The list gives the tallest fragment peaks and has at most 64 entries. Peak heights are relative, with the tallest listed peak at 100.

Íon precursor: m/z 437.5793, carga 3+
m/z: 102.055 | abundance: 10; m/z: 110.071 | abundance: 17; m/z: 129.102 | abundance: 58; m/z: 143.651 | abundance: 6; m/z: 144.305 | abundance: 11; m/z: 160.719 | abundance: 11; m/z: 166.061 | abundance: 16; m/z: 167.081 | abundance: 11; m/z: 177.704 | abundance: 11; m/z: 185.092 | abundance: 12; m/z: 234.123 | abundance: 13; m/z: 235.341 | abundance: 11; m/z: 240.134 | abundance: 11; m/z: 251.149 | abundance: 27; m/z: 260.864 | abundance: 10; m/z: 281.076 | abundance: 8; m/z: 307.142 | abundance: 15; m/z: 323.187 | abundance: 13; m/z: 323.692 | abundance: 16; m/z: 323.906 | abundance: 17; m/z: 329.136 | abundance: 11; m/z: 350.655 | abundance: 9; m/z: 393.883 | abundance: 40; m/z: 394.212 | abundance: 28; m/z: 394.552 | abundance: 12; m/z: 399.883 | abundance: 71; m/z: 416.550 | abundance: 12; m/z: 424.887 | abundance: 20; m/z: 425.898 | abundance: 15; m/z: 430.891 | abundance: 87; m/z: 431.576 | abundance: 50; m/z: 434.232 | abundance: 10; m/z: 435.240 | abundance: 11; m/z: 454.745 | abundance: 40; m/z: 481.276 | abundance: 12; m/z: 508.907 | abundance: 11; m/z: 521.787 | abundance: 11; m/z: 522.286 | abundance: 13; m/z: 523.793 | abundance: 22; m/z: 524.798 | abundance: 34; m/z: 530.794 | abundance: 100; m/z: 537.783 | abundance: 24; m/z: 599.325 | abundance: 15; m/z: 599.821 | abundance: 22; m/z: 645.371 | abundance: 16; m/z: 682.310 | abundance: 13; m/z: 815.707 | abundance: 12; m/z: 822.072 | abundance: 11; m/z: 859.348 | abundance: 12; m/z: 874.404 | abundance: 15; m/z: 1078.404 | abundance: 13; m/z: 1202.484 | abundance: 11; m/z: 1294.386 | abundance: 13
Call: IHTGEKPLKC(+57.02)K
Probability: 99%
Molecular formula: C57H99N17O16S
Mass error: -1.2 ppm
Matched intensity: 41%
Backbone bonds with an ion: 5 of 10
Stretches of unproven order: T3-K6, P7-L8, C10-K11
Interpreted peaks: immonium E 102.055, immonium H 110.071, y1-18 129.102, b2 251.149, y2 307.142, y5^2+ 323.187, y10^3+ 399.883, p-18^3+ 431.576, y3 435.240, y9-18^2+ 521.787, y9-17^2+ 522.286, y9^2+ 530.794, y10^2+ 599.325, y10^2+ iso1 599.821, y5 645.371

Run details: Conditions of this sample: run type: standard. Peptides were fragmented with HCD. The peptides are synthetic standards.